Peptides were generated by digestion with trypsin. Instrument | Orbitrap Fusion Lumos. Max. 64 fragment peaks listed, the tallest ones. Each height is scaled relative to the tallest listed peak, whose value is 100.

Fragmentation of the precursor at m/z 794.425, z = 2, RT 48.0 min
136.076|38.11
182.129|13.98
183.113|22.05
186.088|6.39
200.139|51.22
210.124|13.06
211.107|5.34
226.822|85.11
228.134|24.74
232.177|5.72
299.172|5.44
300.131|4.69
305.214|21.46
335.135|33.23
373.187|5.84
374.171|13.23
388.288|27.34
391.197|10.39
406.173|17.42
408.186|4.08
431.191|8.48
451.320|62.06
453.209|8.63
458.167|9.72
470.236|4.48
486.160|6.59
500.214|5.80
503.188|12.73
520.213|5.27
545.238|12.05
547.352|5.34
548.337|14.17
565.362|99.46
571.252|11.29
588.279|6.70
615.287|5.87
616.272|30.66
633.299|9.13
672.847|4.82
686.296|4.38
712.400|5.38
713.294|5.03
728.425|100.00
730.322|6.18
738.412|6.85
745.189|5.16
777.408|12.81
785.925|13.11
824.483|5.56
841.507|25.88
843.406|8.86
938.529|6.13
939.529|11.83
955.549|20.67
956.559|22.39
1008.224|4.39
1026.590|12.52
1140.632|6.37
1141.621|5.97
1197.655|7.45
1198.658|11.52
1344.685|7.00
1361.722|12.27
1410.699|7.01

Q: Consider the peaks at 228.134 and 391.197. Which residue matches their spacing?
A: Between the peaks lies a gap of 163.063, matching tyrosine (Y), for which the residue mass is 163.063.

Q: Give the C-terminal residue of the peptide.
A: Lysine (K).

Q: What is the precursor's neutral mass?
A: First m/z − 1.00728, then × 2: 1586.835 Da.

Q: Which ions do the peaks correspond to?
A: 451.320 (y1); 565.362 (y2); 728.425 (y3); 841.507 (y4); 955.549 (y5); 1026.590 (y6); 1140.632 (y7); 1197.655 (y8); 228.134 (b2); 391.197 (b3); 633.299 (b6); 547.352 (y2-18); 548.337 (y2-17); 824.483 (y4-17); 938.529 (y5-17); 210.124 (b2-18); 211.107 (b2-17); 373.187 (b3-18); 374.171 (b3-17); 431.191 (b4-17); 545.238 (b5-17); 615.287 (b6-18); 616.272 (b6-17); 730.322 (b7-17); 843.406 (b8-17); 200.139 (a2); 186.088 (NA internal); 299.172 (ANL internal); 300.131 (NAN internal); 335.135 (YGN internal); 406.173 (YGNA internal); 136.076 (imm. Y); 305.214 (whole tag); 956.559 (y5 M+1)

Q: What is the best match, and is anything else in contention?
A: QVYGNANLYNK(tmtpro) [0.99]

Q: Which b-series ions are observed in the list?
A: b2, b3 and b6.

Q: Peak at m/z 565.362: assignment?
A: The ion y2 gives the peak at m/z 565.362; it corresponds to the last 2 residues (NK), charge 1+.